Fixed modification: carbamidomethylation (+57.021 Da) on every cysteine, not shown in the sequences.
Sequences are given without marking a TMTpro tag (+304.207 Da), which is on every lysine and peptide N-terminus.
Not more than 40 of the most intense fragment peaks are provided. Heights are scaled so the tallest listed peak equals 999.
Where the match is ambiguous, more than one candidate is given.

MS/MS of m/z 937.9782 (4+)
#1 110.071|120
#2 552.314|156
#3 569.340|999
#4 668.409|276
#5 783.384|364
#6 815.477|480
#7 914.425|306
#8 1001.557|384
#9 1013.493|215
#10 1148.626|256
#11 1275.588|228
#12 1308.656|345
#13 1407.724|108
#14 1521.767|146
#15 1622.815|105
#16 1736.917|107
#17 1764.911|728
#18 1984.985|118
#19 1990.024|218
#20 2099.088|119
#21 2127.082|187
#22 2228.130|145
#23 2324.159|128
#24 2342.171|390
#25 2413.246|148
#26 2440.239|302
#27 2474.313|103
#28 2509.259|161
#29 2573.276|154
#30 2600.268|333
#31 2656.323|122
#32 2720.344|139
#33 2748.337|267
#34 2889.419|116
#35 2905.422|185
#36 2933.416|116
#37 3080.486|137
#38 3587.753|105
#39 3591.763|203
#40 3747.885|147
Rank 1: EGYEMVFDGKPQHTNVCFWFVPPSLR
How sure: firm, 99%
Modifications: only the fixed ones
Formula: C161[13C]14H256N38[15N]4O45S2
Calculated mass: 3747.8827 Da
Intensity explained: 76%
Bonds covered: 15 of 25
Protein: Glutamate decarboxylase 2 (Gad2, Q05683)
Precursor neutral mass: 3747.884 Da
Order not shown by the fragments: E1-E4, F7-D8, G9-K10, P11-Q12, P22-R26
Fragment matches:
110.07  H immonium
552.31  y5-17
569.34  y5
668.41  y6
783.38  b4
815.48  y7
914.43  b5
1001.56  y8
1013.49  b6
1148.63  y9
1275.59  b8
1308.66  y10
1407.72  y11
1521.77  y12
1622.82  y13
1736.92  a10
1764.91  b10
1984.99  y16
1990.02  b12
2099.09  a13
2127.08  b13
2228.13  b14
2324.16  b15-18
2342.17  b15
2474.31  y18
2720.34  a18
2748.34  b18

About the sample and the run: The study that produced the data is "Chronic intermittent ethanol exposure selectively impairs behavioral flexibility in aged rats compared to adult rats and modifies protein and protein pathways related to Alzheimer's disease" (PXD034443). The sample was taken from Rattus norvegicus. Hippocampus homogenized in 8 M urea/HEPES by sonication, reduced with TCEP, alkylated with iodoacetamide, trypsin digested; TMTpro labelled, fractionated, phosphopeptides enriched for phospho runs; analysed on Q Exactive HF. Sample details: material: hippocampus; time: young adult (8 weeks old at start); tmt mix: ethanol gavage and water gavage rats; fraction: 12. Digest: trypsin. Instrument | Q Exactive HF.